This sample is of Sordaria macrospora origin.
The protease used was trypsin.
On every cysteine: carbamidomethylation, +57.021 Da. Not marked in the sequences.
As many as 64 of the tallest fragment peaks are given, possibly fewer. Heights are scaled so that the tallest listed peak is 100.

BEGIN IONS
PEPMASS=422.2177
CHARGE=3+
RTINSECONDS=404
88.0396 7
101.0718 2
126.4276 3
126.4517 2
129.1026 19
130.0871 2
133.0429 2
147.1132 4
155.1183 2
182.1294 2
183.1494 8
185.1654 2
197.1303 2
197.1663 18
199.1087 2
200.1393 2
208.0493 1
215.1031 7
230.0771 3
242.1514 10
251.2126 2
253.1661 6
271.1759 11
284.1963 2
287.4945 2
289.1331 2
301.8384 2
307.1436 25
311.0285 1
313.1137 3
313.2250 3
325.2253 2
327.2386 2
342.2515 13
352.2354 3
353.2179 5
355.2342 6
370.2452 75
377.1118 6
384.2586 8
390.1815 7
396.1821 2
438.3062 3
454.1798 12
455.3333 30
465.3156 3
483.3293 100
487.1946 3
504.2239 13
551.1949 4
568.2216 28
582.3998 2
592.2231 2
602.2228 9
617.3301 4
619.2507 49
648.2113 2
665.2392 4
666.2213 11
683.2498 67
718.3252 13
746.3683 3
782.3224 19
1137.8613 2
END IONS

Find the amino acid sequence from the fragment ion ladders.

Since the precursor at m/z 422.2177 has charge 3+, its neutral mass is 1263.631 Da.

Here is the y series, read from the C-terminus and starting from water plus a proton (19.018):
y1 147.1132: +128.0954 = K
y2 307.1436: +160.0304 = C(+57.02)
y3 454.1798: +147.0362 = M(+15.99)
y4 568.2216: +114.0418 = N
y5 683.2498: +115.0282 = D
y6 782.3224: +99.0726 = V
Difference between MH+ and the last y ion: 482.32 = unidentified residues

Starting from a proton (1.007), the b series reads from the N-terminus:
b2 200.1393: +199.1320 = a gap that fits A + K (order open)
b3 271.1759: +71.0366 = A
b4 370.2452: +99.0693 = V
b5 483.3293: +113.0841 = L/I
b6 582.3998: +99.0705 = V

That gives <gap 199.1320>AVLVDNM(+15.99)CK; these steps do not settle the rest. Leu and Ile weigh the same, so both are written L.

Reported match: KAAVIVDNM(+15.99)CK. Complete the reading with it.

- KA: calculated 199.132, observed 199.1320
Its calculated mass is 1263.632 Da, and the precursor gives 1263.631.

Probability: 0.99
Explained peaks:
immonium D	88.0396
y1-H2O	129.1026
y1-NH3	130.0871
immonium C(cam)	133.0429
y1	147.1132
b2-H2O	182.1294
b2	200.1393
int. VD	215.1031
int. DN	230.0771
int. AAV	242.1514
b3-H2O	253.1661
b3	271.1759
int. AVI	284.1963
y2-H2O	289.1331
y2	307.1436
a4	342.2515
b4-H2O	352.2354
b4-NH3	353.2179
int. AAVI	355.2342
b4	370.2452
int. DNM(+15.99)	377.1118
y3-CH4SO	390.1815
y3	454.1798
a5	455.3333
b5-H2O	465.3156
b5	483.3293
y4-CH4SO	504.2239
y4-NH3	551.1949
y4	568.2216
b6	582.3998
y5-CH4SO	619.2507
y5-H2O	665.2392
y5-NH3	666.2213
y5	683.2498
y6	782.3224